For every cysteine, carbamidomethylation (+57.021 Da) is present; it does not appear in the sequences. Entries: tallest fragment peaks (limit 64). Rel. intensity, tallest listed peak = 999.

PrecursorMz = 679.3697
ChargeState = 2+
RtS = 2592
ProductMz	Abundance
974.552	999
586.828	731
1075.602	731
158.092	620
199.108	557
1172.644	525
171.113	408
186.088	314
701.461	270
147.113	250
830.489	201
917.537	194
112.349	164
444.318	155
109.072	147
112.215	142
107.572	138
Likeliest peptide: NAPTGSESAVALIK
Confidence: 99%
Alternatives: -
Modifications: none
Error: -0.0 ppm
Cleavages seen: 8 of 13
Peaks accounted for: 147.113 = y1, 444.318 = y4, 701.461 = y7, 830.489 = y8, 917.537 = y9, 974.552 = y10, 1075.602 = y11, 1172.644 = y12, 586.828 = y12(2+), 186.088 = b2, 158.092 = a2, 171.113 = int(AV), 199.108 = int(PT)

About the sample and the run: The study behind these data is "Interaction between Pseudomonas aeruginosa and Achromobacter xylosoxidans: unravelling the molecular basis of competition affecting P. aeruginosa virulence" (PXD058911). The study's record names Pseudomonas aeruginosa and Achromobacter xylosoxidans. The proteins had been digested by trypsin. Run on Q Exactive HF.